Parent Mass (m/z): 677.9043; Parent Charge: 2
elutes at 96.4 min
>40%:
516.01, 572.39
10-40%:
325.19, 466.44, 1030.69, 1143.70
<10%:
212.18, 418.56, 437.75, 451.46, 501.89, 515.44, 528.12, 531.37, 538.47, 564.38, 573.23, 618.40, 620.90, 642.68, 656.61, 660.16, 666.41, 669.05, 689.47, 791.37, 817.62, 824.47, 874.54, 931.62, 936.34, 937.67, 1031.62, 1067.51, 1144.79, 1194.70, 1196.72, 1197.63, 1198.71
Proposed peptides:
1. (+304.21)-LLSAGATRVY, highly likely
Modifications: a TMTpro tag on the N-terminus
Theoretical neutral mass: 1353.7941 Da
Error: -0.0 ppm
Matched intensity: 5%
Cleavages seen: 3 of 9
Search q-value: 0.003
Measured neutral mass: 1353.794 Da
Residues the ladder does not order: S3-A6, T7-Y10
Matched peaks:
* 531.37 = b2
* 538.47 = y4
* 669.05 = parent-H2O(2+)
* 817.62 = b6
* 824.47 = y8
* 937.67 = y9

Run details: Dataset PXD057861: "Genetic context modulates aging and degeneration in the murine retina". In terms of species, the sample is from Mus musculus. Sample conditions: material: retina; mixed conditions: nine mouse strains at 4, 12 and 18 months, both sexes, plus pooled carrier channel. Proteins were cut into peptides with trypsin. The instrument in this experiment was Orbitrap Eclipse; ions were fragmented by CID. Low-resolution MS/MS; allow 0.5 m/z on fragment masses.